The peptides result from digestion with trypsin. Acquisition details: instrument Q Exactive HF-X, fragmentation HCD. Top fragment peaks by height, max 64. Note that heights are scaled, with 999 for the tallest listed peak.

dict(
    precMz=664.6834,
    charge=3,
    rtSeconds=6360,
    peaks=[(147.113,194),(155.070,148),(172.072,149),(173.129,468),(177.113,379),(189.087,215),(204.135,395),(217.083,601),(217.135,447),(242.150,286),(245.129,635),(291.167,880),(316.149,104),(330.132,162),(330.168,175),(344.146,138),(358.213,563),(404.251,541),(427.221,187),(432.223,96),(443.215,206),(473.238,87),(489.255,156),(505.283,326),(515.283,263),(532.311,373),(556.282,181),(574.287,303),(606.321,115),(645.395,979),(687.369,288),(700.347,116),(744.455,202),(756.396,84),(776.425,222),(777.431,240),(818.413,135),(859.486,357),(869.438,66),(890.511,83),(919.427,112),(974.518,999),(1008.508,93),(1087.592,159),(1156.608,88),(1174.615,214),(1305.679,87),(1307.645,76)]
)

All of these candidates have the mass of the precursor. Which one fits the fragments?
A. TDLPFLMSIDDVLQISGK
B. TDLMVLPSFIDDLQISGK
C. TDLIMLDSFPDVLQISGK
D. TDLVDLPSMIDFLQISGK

(A)
b and y ions with a match: 17 for A, 8 for B, 13 for C and 8 for D.

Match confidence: almost certain, 99%
Assigned peaks:
974.518: y9
645.395: y6
291.167: y3
245.129: internal PF
217.083: b2
358.213: internal LPF
404.251: y4
217.135: internal PF-28
204.135: y2
532.311: y5
859.486: y8
574.287: b5
687.369: b6
242.150: internal LQ
515.283: y5-17
189.087: a2
443.215: internal IDDV
744.455: y7
147.113: y1
427.221: b4
556.282: b5-18
330.168: b3
330.132: internal DDV
1087.592: y10
489.255: internal PFLM
344.146: internal IDD
818.413: b7
316.149: internal SID
1156.608: y11-18
473.238: internal DLPF
1305.679: y12